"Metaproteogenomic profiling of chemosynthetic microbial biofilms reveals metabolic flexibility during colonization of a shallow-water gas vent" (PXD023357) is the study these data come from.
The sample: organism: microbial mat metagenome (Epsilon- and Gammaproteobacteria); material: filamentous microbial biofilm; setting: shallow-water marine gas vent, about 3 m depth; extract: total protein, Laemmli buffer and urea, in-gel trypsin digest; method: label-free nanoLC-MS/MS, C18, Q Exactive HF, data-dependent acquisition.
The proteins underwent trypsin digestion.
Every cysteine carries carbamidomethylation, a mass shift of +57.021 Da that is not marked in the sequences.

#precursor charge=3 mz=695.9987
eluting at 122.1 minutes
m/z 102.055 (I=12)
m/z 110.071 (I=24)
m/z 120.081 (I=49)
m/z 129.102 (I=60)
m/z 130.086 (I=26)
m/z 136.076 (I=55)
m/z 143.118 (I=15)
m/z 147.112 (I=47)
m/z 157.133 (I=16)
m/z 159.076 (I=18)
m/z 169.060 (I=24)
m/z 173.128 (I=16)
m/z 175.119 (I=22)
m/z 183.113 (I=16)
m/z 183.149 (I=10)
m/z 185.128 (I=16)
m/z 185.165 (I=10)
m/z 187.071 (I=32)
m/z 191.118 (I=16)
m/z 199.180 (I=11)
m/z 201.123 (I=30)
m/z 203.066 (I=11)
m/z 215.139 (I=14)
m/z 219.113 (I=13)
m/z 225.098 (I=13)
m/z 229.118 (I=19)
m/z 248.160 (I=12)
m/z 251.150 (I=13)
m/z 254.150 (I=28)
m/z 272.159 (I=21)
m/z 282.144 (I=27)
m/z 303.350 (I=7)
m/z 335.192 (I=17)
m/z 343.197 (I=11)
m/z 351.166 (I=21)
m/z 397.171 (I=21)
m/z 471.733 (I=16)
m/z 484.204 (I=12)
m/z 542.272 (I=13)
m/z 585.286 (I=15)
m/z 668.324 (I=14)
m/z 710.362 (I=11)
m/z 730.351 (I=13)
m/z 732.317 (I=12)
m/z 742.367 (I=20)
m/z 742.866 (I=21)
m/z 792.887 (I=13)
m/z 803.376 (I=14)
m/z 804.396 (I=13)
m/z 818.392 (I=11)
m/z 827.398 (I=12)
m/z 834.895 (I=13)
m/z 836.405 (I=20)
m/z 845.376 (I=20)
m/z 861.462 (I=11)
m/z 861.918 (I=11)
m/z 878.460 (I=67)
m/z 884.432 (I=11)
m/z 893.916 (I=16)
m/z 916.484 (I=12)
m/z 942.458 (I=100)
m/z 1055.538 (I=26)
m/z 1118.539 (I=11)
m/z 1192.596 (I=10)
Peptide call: EGLDSTGFSHLPIM(+15.99)SYSTK
Certainty: firm
Runners-up: -
Modified residues: oxidation on M14
Molecular formula: C91H140N22O32S
Theoretical neutral mass: 2084.9725 Da
Error: +0.9 ppm
Share of listed intensity explained: 71%
Bond coverage: 13 of 18
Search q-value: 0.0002
Marked peaks: 147.112 -> y1, 248.160 -> y2, 335.192 -> y3, 585.286 -> y5, 732.317 -> y6, 942.458 -> y8, 471.733 -> y8^2+, 1055.538 -> y9, 1192.596 -> y10, 742.367 -> y13^2+, 792.887 -> y14^2+, 836.405 -> y15^2+, 893.916 -> y16^2+, 187.071 -> b2, 129.102 -> y1-H2O, 130.086 -> y1-NH3, 668.324 -> y6-CH4SO, 827.398 -> y7-H2O, 878.460 -> y8-CH4SO, 710.362 -> y13-CH4SO^2+, 861.918 -> y16-CH4SO^2+, 169.060 -> b2-H2O, 282.144 -> b3-H2O, 397.171 -> b4-H2O, 484.204 -> b5-H2O, 102.055 -> a1, 159.076 -> a2, 272.159 -> a3, 201.123 -> int. LD-CO, 203.066 -> int. DS, 225.098 -> int. SH, 229.118 -> int. LD, 251.150 -> int. HL, 110.071 -> imm H, 120.081 -> imm F, 136.076 -> imm Y, 742.866 -> y13^2+ isotope